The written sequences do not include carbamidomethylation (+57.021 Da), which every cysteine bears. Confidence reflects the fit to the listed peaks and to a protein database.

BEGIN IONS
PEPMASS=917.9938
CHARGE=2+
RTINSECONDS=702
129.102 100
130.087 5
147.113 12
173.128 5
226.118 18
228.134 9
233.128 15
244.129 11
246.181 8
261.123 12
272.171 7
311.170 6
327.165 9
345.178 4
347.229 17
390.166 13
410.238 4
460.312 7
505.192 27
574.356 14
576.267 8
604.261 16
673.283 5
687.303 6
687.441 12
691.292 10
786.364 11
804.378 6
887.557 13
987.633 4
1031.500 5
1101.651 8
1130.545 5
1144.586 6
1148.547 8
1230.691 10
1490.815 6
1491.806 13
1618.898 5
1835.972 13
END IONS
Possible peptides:
* TDKPYEDVSIINITVK [99%]
Modifications: none
Formula: C82H135N19O28
Theoretical neutral mass: 1833.9724 Da
Error: +0.4 ppm
Matched intensity: 65%
Cleavages seen: 11 of 15
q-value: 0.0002
Marked peaks:
ion	m/z
y1 +K	147.113
y2 +V	246.181
y3 +T	347.229
y4 +I	460.312
y5 +N	574.356
y6 +I	687.441
y8 +SI	887.557
y10 +DV	1101.651
y11 +E	1230.691
y13 +PY	1490.815
y14 +K	1618.898
b3 +TDK	345.178
b10	1148.547
y1-H2O	129.102
y1-NH3	130.087
b3-H2O	327.165
b10-H2O	1130.545
int(PYE)	390.166
int(PYED)	505.192
int(PYEDV)	604.261
int(PYEDVS)	691.292

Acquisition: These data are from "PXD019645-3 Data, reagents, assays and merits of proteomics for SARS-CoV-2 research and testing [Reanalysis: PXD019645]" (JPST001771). Sample conditions: material: cells. The peptides result from digestion with trypsin. Instrument = Orbitrap Fusion Lumos.